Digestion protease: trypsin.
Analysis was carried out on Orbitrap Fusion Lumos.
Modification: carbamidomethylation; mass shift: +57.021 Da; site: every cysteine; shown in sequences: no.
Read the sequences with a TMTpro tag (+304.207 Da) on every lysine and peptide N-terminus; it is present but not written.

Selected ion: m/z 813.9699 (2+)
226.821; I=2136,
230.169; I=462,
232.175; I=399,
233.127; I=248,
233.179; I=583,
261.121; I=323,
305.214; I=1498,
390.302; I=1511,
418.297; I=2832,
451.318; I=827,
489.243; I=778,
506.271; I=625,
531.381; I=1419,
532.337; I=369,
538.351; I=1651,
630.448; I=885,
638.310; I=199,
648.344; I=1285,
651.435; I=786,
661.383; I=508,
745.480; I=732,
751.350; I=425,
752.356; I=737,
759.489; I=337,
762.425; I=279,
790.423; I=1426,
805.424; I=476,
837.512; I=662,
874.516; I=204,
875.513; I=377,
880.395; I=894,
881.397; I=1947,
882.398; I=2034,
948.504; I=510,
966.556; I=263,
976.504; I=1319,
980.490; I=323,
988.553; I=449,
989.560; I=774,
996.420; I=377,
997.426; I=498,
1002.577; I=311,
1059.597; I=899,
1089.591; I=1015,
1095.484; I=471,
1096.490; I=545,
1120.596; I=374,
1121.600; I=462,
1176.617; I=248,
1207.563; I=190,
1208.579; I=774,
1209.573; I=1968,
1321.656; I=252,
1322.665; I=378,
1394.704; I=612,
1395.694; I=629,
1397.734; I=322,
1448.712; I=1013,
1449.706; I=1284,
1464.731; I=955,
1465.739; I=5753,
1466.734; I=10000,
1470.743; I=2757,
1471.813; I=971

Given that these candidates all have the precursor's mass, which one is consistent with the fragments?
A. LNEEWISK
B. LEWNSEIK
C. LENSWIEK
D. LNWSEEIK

(A)

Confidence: high, 99%
Ion assignments: 418.297 b1+, 538.351 y2+, 390.302 a1+, 305.214 cleaved tag, 790.423 b4+, 976.504 b5+, 1089.591 b6+, 451.318 y1+, 651.435 y3+, 837.512 y4+, 948.504 a5+, 661.383 b3+, 532.337 b2+, 762.425 a4+, 966.556 y5+, 1176.617 b7+
Probably co-isolated: ILVDENMPYAR (2+), giving 506.271 y4+, 531.381 b2+, 630.448 b3+, 745.480 b4+, 751.350 y6+, 874.516 b5+, 880.395 y7+